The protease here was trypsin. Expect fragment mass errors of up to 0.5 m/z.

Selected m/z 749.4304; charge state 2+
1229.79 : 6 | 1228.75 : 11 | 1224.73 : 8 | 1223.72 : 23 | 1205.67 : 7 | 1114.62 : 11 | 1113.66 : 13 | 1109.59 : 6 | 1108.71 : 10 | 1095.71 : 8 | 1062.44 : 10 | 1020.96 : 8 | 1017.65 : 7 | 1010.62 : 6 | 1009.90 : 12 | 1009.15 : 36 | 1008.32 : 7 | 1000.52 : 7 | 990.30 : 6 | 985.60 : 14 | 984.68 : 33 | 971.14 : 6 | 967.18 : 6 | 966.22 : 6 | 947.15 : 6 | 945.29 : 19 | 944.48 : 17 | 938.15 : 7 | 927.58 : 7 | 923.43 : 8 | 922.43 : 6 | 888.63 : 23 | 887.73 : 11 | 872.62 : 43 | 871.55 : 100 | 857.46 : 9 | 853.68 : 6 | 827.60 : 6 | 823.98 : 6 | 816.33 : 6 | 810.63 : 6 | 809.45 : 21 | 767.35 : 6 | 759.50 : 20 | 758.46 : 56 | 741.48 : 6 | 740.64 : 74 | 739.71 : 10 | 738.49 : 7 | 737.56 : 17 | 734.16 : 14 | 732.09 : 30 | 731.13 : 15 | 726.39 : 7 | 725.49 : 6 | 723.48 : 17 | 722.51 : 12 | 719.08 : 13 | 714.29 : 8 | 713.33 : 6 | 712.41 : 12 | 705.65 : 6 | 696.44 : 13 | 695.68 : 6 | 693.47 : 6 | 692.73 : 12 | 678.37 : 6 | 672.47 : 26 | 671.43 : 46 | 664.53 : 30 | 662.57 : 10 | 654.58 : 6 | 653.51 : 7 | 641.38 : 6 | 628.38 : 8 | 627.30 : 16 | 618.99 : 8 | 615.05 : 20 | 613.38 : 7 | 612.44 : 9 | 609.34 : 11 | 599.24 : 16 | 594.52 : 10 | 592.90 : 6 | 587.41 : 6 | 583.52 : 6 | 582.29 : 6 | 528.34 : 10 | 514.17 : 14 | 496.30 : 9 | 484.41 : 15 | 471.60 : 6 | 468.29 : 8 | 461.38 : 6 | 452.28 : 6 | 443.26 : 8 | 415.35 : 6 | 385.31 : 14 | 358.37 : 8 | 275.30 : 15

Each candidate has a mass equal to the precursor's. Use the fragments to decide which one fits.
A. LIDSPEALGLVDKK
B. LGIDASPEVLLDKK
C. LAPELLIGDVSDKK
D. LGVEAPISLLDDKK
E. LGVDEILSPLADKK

The answer is E. b and y ions matched in the spectrum: 6 for A, 7 for B, 6 for C, 9 for D and 18 for E.

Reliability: almost certain
Peak labels: 871.55: y8; 740.64: prec-H2O^2; 758.46: y7; 671.43: y6; 872.62: y8+i; 984.68: y9; 664.53: y12^2; 672.47: y6+i; 1223.72: b12; 809.45: b8-H2O; 759.50: y7+i; 615.05: y11^2; 627.30: b6; 275.30: y2; 985.60: y9+i; 514.17: b5; 385.31: b4; 1113.66: y10; 722.51: b7-H2O; 609.34: b6-H2O; 1228.75: y11; 1114.62: y10+i; 1108.71: b11; 496.30: b5-H2O; 1095.71: y10-H2O; 628.38: b6+i; 1224.73: b12+i; 443.26: y4-H2O; 1205.67: b12-H2O; 653.51: y6-H2O; 1229.79: y11+i; 461.38: y4; 810.63: b8-H2O+i; 1109.59: b11+i; 827.60: b8